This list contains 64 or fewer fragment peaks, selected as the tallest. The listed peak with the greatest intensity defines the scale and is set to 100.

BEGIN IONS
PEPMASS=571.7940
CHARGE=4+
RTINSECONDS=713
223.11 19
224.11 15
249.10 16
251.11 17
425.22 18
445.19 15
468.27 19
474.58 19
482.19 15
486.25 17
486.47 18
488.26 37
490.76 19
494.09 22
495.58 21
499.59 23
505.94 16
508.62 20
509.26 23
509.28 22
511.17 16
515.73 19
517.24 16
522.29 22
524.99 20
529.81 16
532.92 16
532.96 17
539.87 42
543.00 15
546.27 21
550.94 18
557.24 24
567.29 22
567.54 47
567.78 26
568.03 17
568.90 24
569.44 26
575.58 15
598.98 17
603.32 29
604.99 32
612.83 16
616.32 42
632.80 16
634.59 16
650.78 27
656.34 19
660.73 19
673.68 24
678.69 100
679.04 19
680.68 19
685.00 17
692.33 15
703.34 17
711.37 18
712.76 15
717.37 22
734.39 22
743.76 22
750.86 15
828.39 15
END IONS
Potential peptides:
1) SYGQQKSLKGFSQQTQHKGF | good
Modified residues: none
Elemental formula: C101H154N30O31
Error: +3.2 ppm
Cleavages seen: 9 of 19
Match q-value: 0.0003
Protein's organism: Mus musculus
Measured neutral mass: 2283.147 Da
Residues the ladder does not order: S1-Y2, G3-K6, S7-K9, G10-F11, H17-K18, G19-F20
Peak identities:
223.11,y2+
488.26,y4+
509.26,y18++++
567.29,p-H2O++++
567.54,p-NH3++++
612.83,b11++
616.32,y5+
632.80,y11++
656.34,b12++
678.69,y18+++
692.33,b6+
711.37,b13-H2O++
717.37,y6+
828.39,y7-NH3+

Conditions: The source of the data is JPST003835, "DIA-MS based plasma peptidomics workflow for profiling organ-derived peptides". Species: Mus musculus. Recorded for this sample: material: muscle; extract: endogenous peptide extract. These peptides were analyzed without prior protease digestion. Tandem mass spectra were obtained on timsTOF HT.